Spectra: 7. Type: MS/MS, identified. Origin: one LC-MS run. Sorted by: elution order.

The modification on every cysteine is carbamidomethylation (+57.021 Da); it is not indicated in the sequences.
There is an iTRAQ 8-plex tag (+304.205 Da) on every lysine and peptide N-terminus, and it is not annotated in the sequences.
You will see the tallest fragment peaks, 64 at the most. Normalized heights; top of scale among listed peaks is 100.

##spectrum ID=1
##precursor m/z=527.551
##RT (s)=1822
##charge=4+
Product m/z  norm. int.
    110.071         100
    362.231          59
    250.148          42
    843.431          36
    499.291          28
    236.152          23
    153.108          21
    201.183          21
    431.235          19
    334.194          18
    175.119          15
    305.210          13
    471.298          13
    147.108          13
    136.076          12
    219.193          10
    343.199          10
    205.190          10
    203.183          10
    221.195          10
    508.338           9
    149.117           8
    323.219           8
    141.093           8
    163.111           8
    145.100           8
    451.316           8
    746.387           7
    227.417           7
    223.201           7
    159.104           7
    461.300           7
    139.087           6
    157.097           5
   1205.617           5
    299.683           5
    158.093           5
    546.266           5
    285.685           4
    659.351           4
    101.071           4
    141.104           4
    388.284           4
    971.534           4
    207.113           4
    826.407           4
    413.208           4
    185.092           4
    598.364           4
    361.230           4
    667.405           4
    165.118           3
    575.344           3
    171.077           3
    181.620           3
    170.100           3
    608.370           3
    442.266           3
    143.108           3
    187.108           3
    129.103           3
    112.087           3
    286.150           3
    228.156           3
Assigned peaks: imm(Q) at 101.071; imm(H) at 110.071; imm(R-NH3) at 112.087; PS-CO internal at 157.097; y1-NH3 at 158.093; y1 at 175.119; PS internal at 185.092; VS internal at 187.108; b2++ at 250.148; y2-NH3 at 286.150; b3++ at 299.683; cleaved tag at 305.210; b4-H2O++ at 334.194; b4++ at 343.199; b1 at 362.231; y7-H2O++ at 413.208; y3 at 431.235; a2 at 471.298; b2 at 499.291; y4 at 546.266; b3 at 598.364; y5 at 659.351; SFK internal at 667.405; y6 at 746.387; y7-NH3 at 826.407; y7 at 843.431
Candidate sequences:
* GHVSFKPSLDQQR	0.99
Chemical formula: C79[13C]14H151N27[15N]2O26

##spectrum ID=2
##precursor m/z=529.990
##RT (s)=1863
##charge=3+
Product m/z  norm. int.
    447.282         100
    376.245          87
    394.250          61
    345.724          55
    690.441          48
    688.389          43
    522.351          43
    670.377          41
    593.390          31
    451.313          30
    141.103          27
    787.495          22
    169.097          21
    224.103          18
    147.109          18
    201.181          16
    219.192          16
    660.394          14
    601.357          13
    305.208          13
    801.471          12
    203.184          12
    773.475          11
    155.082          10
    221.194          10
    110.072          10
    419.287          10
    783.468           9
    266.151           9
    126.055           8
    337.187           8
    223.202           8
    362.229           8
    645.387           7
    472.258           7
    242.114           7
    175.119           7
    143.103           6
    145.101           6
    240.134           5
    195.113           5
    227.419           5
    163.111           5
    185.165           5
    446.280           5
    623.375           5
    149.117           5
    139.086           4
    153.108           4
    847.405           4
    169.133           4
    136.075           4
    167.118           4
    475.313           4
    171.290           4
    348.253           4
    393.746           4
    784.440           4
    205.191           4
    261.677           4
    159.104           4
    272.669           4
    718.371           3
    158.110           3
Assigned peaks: PG internal at 155.082; PP-CO internal at 167.118; AP internal at 169.097; PP internal at 195.113; PGS-H2O internal at 224.103; PAA internal at 240.134; PGS internal at 242.114; y2++ at 261.677; PPA internal at 266.151; cleaved tag at 305.208; PPAA internal at 337.187; y4++ at 345.724; a1 at 348.253; b1 at 376.245; y5++ at 394.250; a2 at 419.287; b2 at 447.282; y1 at 451.313; y2 at 522.351; y3 at 593.390; b4 at 601.357; a5 at 660.394; b5-H2O at 670.377; b5 at 688.389; y4 at 690.441; a6 at 773.475; b6-H2O at 783.468; y5 at 787.495; b6 at 801.471
Candidate sequences:
* AAPGSLPPAAK	0.99
Chemical formula: C58[13C]14H122N18[15N]2O19

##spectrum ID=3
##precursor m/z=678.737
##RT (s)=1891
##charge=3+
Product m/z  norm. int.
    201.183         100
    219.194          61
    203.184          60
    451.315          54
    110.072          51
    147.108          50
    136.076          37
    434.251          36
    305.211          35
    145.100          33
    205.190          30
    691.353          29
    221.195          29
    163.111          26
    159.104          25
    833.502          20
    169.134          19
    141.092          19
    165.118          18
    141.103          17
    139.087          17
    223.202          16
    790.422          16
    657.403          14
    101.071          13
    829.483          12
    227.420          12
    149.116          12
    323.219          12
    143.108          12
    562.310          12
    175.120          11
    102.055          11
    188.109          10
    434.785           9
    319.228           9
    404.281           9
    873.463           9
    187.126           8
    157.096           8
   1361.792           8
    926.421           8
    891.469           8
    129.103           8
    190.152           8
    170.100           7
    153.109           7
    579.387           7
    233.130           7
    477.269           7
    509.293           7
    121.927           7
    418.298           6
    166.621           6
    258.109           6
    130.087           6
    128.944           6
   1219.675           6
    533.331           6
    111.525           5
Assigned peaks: imm(Q) at 101.071; imm(E) at 102.055; cleaved tag at 305.211; b1 at 434.251; y1 at 451.315; b2 at 562.310; prec-CH4SO+++ at 657.403; b3 at 691.353; b4 at 790.422; b5-H2O at 873.463; b5 at 891.469
Candidate sequences:
* EQEVTM[Oxidation]LKK	0.90
Chemical formula: C68[13C]21H156N21[15N]3O26S

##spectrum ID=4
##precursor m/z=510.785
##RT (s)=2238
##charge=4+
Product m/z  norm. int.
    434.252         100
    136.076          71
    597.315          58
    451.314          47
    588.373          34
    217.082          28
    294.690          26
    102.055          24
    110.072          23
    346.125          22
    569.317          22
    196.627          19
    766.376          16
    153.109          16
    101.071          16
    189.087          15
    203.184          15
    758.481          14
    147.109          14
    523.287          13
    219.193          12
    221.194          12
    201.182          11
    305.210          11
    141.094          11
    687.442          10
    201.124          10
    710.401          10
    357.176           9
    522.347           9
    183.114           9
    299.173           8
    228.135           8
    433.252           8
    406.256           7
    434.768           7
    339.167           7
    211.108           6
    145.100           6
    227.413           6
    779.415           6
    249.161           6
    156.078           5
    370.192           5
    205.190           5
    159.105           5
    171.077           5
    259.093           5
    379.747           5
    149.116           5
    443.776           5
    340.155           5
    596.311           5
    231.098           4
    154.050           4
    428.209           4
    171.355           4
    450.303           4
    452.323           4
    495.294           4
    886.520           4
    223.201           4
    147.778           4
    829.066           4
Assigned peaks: imm(Q) at 101.071; imm(E) at 102.055; imm(H) at 110.072; imm(Y) at 136.076; LS-H2O internal at 183.114; SE-CO internal at 189.087; LS internal at 201.124; SE internal at 217.082; VQ internal at 228.135; EE-CO internal at 231.098; EE internal at 259.093; y2++ at 294.690; cleaved tag at 305.210; EVQ-H2O internal at 339.167; SEE internal at 346.125; EVQ internal at 357.176; y4++ at 379.747; a1 at 406.256; EVQA internal at 428.209; b1 at 434.252; y5++ at 443.776; y1 at 451.314; a2 at 569.317; y2 at 588.373; b2 at 597.315; y3 at 687.442; b3 at 710.401; y4 at 758.481; b4-H2O at 779.415; y5 at 886.520
Candidate sequences:
* EYLSEEVQAVHK	0.99
Chemical formula: C77[13C]14H146N22[15N]2O28

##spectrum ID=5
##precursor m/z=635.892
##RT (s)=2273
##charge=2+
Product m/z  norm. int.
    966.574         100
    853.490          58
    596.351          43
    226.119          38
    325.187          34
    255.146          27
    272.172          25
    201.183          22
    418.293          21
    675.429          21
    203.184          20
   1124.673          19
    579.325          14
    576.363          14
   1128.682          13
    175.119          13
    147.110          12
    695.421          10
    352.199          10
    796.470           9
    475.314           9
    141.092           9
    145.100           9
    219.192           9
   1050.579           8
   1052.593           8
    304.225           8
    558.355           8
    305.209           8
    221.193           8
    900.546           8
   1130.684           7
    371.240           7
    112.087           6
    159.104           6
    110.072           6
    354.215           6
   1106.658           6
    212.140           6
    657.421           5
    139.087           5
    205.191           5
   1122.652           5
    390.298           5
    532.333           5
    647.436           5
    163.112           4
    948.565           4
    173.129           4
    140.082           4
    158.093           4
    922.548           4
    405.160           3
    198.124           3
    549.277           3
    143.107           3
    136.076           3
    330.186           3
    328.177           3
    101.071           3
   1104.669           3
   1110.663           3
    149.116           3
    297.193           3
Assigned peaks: imm(Q) at 101.071; imm(R-NH3) at 112.087; y1-NH3 at 158.093; y1 at 175.119; PQ-CO internal at 198.124; PQ internal at 226.119; y2-NH3 at 255.146; y2 at 272.172; VPQ internal at 325.187; y3-NH3 at 354.215; y3 at 371.240; a1 at 390.298; b1 at 418.293; b2 at 475.314; b3-H2O at 558.355; b3 at 576.363; y5-NH3 at 579.325; y5 at 596.351; a4 at 647.436; b4-H2O at 657.421; b4 at 675.429; y6 at 695.421; y7 at 796.470; y8 at 853.490; b6 at 900.546
Candidate sequences:
* LGTVPQVPR	0.99
Chemical formula: C50[13C]7H99N16[15N]O15 | From protein: Basement membrane-specific heparan sulfate proteoglycan core protein (HSPG2, A0A452EN03)

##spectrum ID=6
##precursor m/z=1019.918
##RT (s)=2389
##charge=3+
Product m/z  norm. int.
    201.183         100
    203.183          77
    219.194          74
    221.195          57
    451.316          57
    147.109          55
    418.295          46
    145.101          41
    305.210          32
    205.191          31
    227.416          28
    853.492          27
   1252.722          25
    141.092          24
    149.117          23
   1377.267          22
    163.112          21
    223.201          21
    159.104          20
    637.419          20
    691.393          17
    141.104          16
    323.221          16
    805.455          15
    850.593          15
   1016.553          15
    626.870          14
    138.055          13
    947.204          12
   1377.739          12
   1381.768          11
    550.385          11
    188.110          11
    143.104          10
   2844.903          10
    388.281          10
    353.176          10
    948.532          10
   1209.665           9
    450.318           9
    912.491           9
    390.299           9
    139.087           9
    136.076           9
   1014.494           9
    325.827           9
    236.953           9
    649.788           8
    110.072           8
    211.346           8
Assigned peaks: imm(Y) at 136.076; cleaved tag at 305.210; a1 at 390.299; b1 at 418.295; y1 at 451.316; y2 at 550.385; b6++ at 626.870; y3 at 637.419; b7++ at 691.393; b9++ at 805.455; b2 at 850.593; y5 at 853.492; y6 at 1016.553; b6 at 1252.722; b7 at 1381.768
Candidate sequences:
* LKGTEDEVEKYSESVK	0.99
Chemical formula: C107[13C]28H225N31[15N]4O43 | From protein: Tropomyosin alpha-4 chain (TPM2, A0A8C2P9W8)

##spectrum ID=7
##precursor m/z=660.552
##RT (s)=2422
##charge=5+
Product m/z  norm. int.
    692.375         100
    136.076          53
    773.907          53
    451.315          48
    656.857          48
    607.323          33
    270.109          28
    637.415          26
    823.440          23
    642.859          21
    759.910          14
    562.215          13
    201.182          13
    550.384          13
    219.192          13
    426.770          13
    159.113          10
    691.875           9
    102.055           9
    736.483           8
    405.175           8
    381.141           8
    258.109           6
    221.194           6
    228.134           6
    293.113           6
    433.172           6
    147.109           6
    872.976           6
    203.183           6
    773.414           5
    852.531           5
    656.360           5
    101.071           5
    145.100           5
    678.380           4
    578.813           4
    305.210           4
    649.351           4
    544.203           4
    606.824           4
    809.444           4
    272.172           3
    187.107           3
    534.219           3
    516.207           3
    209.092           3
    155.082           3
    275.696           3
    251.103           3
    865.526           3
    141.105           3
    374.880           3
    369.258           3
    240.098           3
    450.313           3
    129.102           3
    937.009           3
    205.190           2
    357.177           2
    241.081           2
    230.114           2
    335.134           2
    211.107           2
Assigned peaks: imm(Q) at 101.071; imm(E) at 102.055; imm(Y) at 136.076; PG internal at 155.082; VS-CO internal at 159.113; VS internal at 187.107; VQ internal at 228.134; QE-CO internal at 230.114; QE-H2O internal at 240.098; QE internal at 258.109; PGD internal at 270.109; y2++ at 275.696; YE internal at 293.113; cleaved tag at 305.210; VQE internal at 357.177; b1++ at 369.258; b2++ at 426.770; PGDY internal at 433.172; y1 at 451.315; y2 at 550.384; PGDYE internal at 562.215; b5++ at 578.813; b6++ at 607.323; y3 at 637.415; y9++ at 649.351; b7++ at 656.857; b8++ at 692.375; y4 at 736.483; b9++ at 773.907; b10++ at 823.440; b2 at 852.531; y5 at 865.526; b11++ at 872.976; b12++ at 937.009
Candidate sequences:
* KDGSCGVAYVVQEPGDYEVSVK	0.99
Chemical formula: C124[13C]21H232N35[15N]3O46S | From protein: Filamin A (FLNA, A0A452E7C9)

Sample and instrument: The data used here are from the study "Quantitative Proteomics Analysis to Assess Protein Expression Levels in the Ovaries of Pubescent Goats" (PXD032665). Organism(s): Capra hircus. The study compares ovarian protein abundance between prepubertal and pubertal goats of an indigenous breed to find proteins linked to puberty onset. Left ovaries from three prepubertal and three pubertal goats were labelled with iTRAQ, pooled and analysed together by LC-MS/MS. The proteins underwent trypsin digestion. Analysis was carried out on Q Exactive HF.